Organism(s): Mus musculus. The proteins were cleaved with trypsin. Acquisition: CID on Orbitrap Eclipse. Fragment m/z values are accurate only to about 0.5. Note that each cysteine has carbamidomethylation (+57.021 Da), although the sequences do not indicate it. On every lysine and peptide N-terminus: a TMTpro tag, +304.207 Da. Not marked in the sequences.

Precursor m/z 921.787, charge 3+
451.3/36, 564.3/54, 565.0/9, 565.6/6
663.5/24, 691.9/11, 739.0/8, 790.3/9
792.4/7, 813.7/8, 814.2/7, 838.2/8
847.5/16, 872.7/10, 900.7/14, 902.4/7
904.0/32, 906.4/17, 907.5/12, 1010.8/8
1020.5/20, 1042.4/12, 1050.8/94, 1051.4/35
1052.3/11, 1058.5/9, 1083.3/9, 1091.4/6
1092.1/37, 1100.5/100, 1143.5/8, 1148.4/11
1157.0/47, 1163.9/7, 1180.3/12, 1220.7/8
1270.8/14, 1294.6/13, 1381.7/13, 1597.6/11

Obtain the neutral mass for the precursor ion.
A neutral mass of 2762.339 Da follows from (m/z − 1.00728) × 3.

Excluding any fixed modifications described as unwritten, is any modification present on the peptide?
No modifications to list.

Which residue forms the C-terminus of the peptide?
K = lysine.

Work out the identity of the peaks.
451.3 y1, 564.3 y2, 663.5 y3, 691.9 y9(2+), 790.3 b11-18(2+), 872.7 y12(2+), 906.4 y5, 1020.5 b6, 1042.4 b15-18(2+) or b15-17(2+), 1050.8 b15(2+), 1091.4 b16-18(2+), 1100.5 b16(2+), 1157.0 b17(2+), 1180.3 b7, 1294.6 b8, 1381.7 b9, 1597.6 b11

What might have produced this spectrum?
GTWEELCNSSEMENEVLK
Estimated confidence: secure, 99%